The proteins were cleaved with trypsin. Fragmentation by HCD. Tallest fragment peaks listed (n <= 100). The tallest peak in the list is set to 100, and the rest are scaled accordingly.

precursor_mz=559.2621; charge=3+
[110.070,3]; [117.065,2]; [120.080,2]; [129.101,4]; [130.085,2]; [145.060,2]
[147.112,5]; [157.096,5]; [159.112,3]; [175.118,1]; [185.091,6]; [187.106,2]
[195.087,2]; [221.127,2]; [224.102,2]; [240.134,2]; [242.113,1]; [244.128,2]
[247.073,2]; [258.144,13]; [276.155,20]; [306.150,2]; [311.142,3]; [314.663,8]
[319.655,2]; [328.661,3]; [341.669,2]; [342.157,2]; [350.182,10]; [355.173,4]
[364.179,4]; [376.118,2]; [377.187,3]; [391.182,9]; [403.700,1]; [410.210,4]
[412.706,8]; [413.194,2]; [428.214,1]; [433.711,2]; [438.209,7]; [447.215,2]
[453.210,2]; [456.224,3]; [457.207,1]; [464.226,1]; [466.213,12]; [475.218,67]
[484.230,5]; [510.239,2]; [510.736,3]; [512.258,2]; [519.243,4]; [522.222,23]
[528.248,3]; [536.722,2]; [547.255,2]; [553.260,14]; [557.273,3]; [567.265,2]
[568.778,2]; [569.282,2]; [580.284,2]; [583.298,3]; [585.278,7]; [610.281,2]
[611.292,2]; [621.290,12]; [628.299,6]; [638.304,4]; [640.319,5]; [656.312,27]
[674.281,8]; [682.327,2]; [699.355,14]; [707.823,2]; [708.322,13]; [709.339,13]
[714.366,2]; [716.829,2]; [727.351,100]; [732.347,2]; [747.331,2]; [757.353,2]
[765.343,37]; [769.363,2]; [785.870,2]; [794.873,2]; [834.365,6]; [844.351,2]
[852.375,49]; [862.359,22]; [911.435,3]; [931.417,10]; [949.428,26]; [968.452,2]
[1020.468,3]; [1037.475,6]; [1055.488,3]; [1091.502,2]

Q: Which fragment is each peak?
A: imm H (110.07), a2 (117.07), imm F (120.08), y1-H2O (129.10), y1-NH3 (130.09), b2 (145.06), y1 (147.11), internal GV (157.10), internal SV-CO (159.11), internal PS (185.09), internal SV (187.11), internal GH (195.09), internal PSG-H2O (224.10), internal AAP (240.13), internal PSG (242.11), b3 (244.13), internal MD (247.07), y2-H2O (258.14), y2 (276.16), b7-H2O^2 (319.66), b7^2 (328.66), internal GHF (342.16), b8-H2O^2 (355.17), b8^2 (364.18), internal MDE (376.12), y3 (391.18), b9-H2O^2 (403.70), b9^2 (412.71), internal GHFA (413.19), internal PSGSV (428.21), b5 (438.21), b10-H2O^2 (447.22), b10^2 (456.22), y9-H2O^2 (466.21), y9^2 (475.22), y10^2 (510.74), b12-H2O^2 (519.24), y4 (522.22), b12^2 (528.25), parent-H2O^3 (553.26), b6-H2O (567.27), b13-H2O^2 (568.78), b13-H2O^2 isotope (569.28), b6 (585.28), y5 (621.29), b7-H2O (638.30), b7 (656.31), a8 (699.36), y14-H2O^2 (707.82), y6 (708.32), b8-H2O (709.34), y14^2 (716.83), b8 (727.35), y7-H2O (747.33), y15-H2O^2 (757.35), y7 (765.34), y16-H2O^2 (785.87), y16^2 (794.87), y8-H2O (834.37), y8 (852.38), b10 (911.44), y9-H2O (931.42), y9 (949.43), b11 (968.45), y10 (1020.47), b12-H2O (1037.48), b12 (1055.49), y11 (1091.50)

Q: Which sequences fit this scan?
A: SGVGHFAAPSGSVMDEK
Chance of being right: 0.99

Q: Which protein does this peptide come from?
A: RHTO0S01e09868g1_1 (RHTO0S_01e09868g, A0A061AMH6, Rhodotorula toruloides), residues 581 to 597; number of other genes with the same peptide: 2.

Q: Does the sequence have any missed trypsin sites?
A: The peptide contains none.

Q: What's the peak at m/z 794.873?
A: The peak at m/z 794.873 is assigned to y16^2, which represents the last 16 residues (GVGHFAAPSGSVMDEK), charge 2+.